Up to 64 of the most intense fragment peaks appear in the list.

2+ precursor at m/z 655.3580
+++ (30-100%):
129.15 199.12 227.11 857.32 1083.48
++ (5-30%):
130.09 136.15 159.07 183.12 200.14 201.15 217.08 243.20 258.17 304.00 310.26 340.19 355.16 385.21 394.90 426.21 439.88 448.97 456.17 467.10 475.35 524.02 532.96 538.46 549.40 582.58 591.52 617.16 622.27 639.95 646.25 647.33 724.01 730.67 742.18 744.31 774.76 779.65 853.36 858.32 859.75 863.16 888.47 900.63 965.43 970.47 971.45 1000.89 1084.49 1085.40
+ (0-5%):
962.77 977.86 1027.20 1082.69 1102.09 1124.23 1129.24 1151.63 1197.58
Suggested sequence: IILLDCSLEYK
Match probability: 99%
Precursor error: +1.2 ppm
Intensity explained: 54%
Cleavages seen: 5 of 10
Observed mass: 1308.701 Da
Residues the ladder does not order: C6-E9, Y10-K11
Peaks accounted for:
m/z 199.12: a2
m/z 227.11: b2
m/z 1083.48: y9
m/z 129.15: y1-H2O
m/z 857.32: y7
m/z 1084.49: y9 13C
m/z 970.47: y8
m/z 971.45: y8 13C
m/z 310.26: y2
m/z 136.15: Imm-Y
m/z 858.32: y7 13C
m/z 742.18: y6
m/z 340.19: b3
m/z 646.25: p-H2O^2+
m/z 622.27: y5-NH3
m/z 853.36: b8-H2O

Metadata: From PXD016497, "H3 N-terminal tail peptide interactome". Organism of origin: Xenopus laevis. Sample conditions: material: egg extract; extract: biotinylated H3.3 N-terminal tail peptide pull-down, streptavidin beads. Proteins were digested with trypsin. Note that the data were acquired on Orbitrap Fusion with HCD fragmentation. Low-resolution MS/MS; allow 0.5 m/z on fragment masses.